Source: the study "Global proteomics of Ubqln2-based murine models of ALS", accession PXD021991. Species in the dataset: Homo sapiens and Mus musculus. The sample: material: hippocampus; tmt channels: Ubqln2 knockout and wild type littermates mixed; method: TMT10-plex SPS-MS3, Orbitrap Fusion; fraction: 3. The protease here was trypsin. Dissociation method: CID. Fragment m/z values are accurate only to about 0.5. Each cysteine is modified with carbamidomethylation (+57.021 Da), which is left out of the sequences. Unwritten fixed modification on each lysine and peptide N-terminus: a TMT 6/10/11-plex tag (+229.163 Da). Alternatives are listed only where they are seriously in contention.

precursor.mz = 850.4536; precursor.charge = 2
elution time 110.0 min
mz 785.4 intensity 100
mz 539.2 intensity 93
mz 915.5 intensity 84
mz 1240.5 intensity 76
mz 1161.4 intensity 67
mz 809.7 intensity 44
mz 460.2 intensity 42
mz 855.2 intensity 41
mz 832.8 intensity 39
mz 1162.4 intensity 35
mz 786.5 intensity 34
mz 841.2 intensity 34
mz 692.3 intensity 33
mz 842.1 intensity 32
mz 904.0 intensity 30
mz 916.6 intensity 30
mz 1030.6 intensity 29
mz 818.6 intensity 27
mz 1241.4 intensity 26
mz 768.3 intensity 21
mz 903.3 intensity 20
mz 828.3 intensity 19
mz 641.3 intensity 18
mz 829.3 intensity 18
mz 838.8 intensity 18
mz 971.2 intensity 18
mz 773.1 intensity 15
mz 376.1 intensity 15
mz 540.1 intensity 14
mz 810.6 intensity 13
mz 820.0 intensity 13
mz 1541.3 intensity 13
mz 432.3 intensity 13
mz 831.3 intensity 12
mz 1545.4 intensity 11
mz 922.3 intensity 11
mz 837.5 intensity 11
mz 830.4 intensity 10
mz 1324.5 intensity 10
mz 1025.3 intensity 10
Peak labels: 376.1 [y1], 539.2 [y2], 768.3 [y4], 915.5 [y5], 1030.6 [y6], 1240.5 [y8], 460.2 [b2], 785.4 [b5], 1161.4 [b8], 1324.5 [b9], 432.3 [a2], 841.2 [precursor-H2O²⁺], 540.1 [y2 isotope], 786.5 [b5 isotope], 916.6 [y5 isotope], 1162.4 [b8 isotope], 1241.4 [y8 isotope]
Best hit: TEPLDFNDYK
How sure: confident, 99%
Share of listed intensity explained: 60%; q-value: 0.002; Order not fixed by the main ion series: T1-E2, P3-L4, N7-D8